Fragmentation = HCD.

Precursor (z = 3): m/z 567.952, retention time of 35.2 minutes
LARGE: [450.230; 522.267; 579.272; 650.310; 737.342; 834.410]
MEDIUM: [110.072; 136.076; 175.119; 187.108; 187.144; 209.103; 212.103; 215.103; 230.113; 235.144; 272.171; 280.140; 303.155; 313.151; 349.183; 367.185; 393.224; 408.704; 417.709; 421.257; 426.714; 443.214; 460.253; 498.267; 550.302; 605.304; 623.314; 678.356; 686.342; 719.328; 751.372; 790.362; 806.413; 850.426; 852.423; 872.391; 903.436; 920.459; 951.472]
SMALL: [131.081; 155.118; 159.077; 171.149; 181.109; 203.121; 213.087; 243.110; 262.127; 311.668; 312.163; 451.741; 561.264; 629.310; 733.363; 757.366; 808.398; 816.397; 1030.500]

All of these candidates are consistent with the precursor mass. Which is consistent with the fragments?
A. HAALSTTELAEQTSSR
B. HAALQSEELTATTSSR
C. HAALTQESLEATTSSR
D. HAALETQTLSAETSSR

D, that is, HAALETQTLSAETSSR.

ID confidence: 99%
Peaks accounted for: {"imm. H": 110.072, "internal-SA-CO": 131.081, "internal-SA": 159.077, "y1+": 175.119, "a2+": 181.109, "b2+": 209.103, "internal-TQ-H2O": 212.103, "internal-TQ": 230.113, "b3-H2O+": 262.127, "b3+": 280.140, "b6-H2O++": 303.155, "b6++": 312.163, "y3+": 349.183, "b7-H2O++": 367.185, "b4+": 393.224, "b8-H2O++": 417.709, "b8++": 426.714, "y4+": 450.230, "b5+": 522.267, "y5-H2O+": 561.264, "y5+": 579.272, "b6-H2O+": 605.304, "b6+": 623.314, "y6+": 650.310, "y7-H2O+": 719.328, "b7-H2O+": 733.363, "y7+": 737.342, "b7+": 751.372, "b8-H2O+": 834.410, "y8+": 850.426, "b8+": 852.423, "y9+": 951.472}